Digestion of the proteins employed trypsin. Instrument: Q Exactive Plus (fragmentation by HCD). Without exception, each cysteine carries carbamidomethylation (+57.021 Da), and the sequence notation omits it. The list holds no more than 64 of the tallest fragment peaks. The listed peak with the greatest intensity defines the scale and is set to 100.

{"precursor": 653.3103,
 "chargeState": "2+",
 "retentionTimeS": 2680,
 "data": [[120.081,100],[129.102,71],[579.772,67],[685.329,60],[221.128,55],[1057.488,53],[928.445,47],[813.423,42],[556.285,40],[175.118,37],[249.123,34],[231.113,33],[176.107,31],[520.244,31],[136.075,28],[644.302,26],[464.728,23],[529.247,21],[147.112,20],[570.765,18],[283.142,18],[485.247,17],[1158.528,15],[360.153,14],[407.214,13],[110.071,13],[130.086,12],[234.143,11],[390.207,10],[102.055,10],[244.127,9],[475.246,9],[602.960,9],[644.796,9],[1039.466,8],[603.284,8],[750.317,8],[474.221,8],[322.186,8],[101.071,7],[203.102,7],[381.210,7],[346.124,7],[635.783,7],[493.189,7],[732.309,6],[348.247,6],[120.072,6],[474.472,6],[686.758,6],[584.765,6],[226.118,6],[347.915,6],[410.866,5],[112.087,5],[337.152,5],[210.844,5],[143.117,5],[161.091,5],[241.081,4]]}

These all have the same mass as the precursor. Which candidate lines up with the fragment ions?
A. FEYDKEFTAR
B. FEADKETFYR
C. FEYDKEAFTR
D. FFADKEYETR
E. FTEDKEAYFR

Option E.

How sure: 99%
Peak labels:
- 102.06: imm. E
- 112.09: imm. R-NH3
- 120.08: imm. F
- 136.08: imm. Y
- 175.12: y1
- 221.13: a2
- 231.11: b2-H2O
- 244.13: internal-DK
- 249.12: b2
- 322.19: y2
- 346.12: internal-TED
- 360.15: b3-H2O
- 407.21: y6²⁺
- 464.73: y7²⁺
- 485.25: y3
- 493.19: b4
- 520.24: y8-H2O²⁺
- 529.25: y8²⁺
- 556.29: y4
- 570.77: y9-H2O²⁺
- 579.77: y9²⁺
- 644.30: prec-H2O²⁺
- 644.80: prec-NH3²⁺
- 685.33: y5
- 732.31: b6-H2O
- 750.32: b6
- 813.42: y6
- 928.45: y7
- 1039.47: y8-H2O
- 1057.49: y8
- 1158.53: y9